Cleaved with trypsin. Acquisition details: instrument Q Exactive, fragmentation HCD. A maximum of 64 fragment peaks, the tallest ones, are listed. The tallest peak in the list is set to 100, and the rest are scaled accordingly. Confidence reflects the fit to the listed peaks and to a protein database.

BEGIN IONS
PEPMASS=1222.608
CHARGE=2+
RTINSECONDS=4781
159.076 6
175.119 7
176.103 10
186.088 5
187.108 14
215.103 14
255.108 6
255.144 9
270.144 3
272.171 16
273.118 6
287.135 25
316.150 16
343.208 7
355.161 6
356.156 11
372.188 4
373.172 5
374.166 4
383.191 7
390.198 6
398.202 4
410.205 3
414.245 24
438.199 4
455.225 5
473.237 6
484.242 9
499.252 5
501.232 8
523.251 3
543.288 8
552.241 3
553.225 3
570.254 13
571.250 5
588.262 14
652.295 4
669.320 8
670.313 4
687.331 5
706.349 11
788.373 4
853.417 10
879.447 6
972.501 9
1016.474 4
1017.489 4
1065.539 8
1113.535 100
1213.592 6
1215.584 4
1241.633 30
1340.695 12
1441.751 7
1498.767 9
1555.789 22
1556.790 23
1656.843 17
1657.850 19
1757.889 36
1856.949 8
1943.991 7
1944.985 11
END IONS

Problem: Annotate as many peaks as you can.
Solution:
- y9, 1113.535
- y16, 1757.889
- y10, 1241.633
- int TGQ, 287.135
- y4, 414.245
- y14 13C, 1556.790
- y14, 1555.789
- y15 13C, 1657.850
- y15, 1656.843
- y2, 272.171
- b3, 316.150
- a2, 187.108
- b2, 215.103
- b6, 588.262
- b6-H2O, 570.254
- y11, 1340.695
- y6, 706.349
- y18 13C, 1944.985
- y7, 853.417
- y2-NH3, 255.144
- y13, 1498.767
- y18 2+, 972.501
- b7-H2O, 669.320
- b5, 501.232
- y5, 543.288
- y17, 1856.949
- y12, 1441.751
- y3, 343.208
- y1, 175.119
- y18, 1943.991
- int TG, 159.076
- y16 2+, 879.447
- precursor-H2O 2+, 1213.592
- b4-H2O, 355.161
- a5, 473.237
- int GQS, 273.118
- int GQS-H2O, 255.108
- int GQ, 186.088
- b4, 373.172
- b7, 687.331
- int TGQS, 374.166
- b8, 788.373
- int GQSV, 372.188
- y8, 1016.474

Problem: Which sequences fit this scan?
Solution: DVTGQSVTTGGTVKPYFYEAAPR
Match probability: 99%